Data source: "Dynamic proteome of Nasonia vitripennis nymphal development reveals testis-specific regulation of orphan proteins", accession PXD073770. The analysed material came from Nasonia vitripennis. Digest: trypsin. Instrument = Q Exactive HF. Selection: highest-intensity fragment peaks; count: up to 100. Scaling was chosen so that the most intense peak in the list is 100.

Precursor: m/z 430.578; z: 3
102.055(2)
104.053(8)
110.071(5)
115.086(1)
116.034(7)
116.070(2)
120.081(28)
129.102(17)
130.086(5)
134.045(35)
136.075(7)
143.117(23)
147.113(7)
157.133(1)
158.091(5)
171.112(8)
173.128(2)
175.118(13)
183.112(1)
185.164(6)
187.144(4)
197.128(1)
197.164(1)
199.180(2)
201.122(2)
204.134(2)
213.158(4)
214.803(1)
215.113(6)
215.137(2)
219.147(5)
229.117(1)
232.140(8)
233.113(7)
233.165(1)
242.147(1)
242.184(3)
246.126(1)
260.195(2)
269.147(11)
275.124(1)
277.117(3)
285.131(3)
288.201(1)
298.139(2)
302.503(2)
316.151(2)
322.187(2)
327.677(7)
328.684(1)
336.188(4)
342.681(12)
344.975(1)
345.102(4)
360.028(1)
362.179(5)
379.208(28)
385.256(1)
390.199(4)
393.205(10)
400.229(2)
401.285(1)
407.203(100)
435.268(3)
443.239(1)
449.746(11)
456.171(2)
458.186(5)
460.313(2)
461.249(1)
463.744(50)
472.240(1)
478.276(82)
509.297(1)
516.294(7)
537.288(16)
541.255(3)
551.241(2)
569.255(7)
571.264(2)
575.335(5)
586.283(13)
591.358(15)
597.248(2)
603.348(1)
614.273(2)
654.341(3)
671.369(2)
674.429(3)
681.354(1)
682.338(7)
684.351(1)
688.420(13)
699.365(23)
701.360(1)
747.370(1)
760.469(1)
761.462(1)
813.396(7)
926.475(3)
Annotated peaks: F immonium 120.08, y1-NH3 158.09, y1 175.12, y2-NH3 215.11, y2 232.14, b2 242.18, b5-NH3²⁺ 285.13, internal-DDN 345.10, y3-NH3 362.18, y3 379.21, internal-DDNL 458.19, y4-NH3 461.25, b4 472.24, y4 478.28, b5-NH3 569.26, b5 586.28, y5 591.36, a6 671.37, b6-H2O 681.35, b6-NH3 682.34, b6 699.37
Proposed sequence: IKDDNLIVFGR
Match confidence: 99%
Not ruled out: none
Share of listed intensity explained: 35%
Backbone bonds with an ion: 8 of 10
From protein: Retinoid-inducible serine carboxypeptidase (A0A7M7Q0L0)
Residues: 424-434
Probably mixed in: RGSVHFELMVD (3+), giving y1 134.05, y2 233.11, b4 400.23, b5 537.29, b6 684.35, b7 813.40, b8 926.48